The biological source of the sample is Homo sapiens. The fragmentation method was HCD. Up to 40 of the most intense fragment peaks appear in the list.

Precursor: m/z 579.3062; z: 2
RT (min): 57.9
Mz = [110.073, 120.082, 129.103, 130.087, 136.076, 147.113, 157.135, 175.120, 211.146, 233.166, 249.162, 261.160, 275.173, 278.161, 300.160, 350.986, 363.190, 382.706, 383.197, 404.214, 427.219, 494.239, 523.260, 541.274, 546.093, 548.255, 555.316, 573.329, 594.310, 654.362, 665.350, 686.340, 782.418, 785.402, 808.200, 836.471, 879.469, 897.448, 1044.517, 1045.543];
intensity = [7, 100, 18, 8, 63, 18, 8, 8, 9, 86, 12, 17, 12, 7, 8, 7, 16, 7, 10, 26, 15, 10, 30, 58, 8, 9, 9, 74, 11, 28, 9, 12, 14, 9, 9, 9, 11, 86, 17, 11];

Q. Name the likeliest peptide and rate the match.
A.
  LFDQLHEGAK, secure, 99%

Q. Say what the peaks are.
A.
imm H 110.073
imm F 120.082
y1-H2O 129.103
y1-NH3 130.087
y1 147.113
a2 233.166
b2 261.160
y3 275.173
y7-H2O^2 382.706
y7-NH3^2 383.197
y4 404.214
int(DQLH) 494.239
y5-H2O 523.260
y5 541.274
y6 654.362
y7 782.418
y8 897.448
y9 1044.517

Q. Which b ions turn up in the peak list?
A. b2.